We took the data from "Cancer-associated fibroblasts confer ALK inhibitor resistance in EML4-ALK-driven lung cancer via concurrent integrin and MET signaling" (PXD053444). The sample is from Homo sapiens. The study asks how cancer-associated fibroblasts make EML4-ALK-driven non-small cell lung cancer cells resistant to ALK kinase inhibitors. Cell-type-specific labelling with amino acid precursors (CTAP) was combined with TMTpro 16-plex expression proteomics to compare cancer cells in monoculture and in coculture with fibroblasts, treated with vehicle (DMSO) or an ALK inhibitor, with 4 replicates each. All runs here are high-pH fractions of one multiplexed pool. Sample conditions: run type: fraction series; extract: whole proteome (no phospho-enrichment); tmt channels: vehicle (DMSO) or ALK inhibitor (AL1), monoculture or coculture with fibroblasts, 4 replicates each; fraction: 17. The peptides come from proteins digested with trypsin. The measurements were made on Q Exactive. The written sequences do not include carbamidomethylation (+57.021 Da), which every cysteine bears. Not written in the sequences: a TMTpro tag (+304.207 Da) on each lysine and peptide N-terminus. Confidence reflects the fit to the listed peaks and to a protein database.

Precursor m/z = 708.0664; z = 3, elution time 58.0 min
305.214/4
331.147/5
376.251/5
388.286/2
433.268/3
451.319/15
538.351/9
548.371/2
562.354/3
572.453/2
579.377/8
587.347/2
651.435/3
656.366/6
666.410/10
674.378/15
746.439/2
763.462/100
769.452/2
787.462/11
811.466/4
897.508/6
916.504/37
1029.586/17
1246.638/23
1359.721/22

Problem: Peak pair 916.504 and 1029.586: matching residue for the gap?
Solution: With a residue mass of 113.084, leucine or isoleucine (L/I) matches the gap of 113.082.

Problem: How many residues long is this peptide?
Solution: It contains 15 residues.

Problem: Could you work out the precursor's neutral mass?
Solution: It comes to 2121.177 Da, via (m/z − 1.00728) × 3.

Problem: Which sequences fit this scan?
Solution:
* AGPGSLELCGLPSQK [99%]

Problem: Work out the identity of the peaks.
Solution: 763.462 y(4) | 916.504 b(7) | 1246.638 b(10) | 1359.721 b(11) | 1029.586 b(8) | 674.378 b(5) | 451.319 y(1) | 787.462 b(6) | 666.410 y(3) | 579.377 y(2) | 656.366 b(5)-H2O | 376.251 b(1) | 305.214 tag ion | 433.268 b(2) | 562.354 y(2)-NH3 | 587.347 b(4) | 769.452 b(6)-H2O | 746.439 y(4)-NH3

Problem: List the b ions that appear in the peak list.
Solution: b1, b2, b4, b5, b6, b7, b8, b10 and b11.

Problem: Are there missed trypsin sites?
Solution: No missed sites.

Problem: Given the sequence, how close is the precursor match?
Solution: The calculated value is m/z 708.0656, and the resulting error is +1.2 ppm.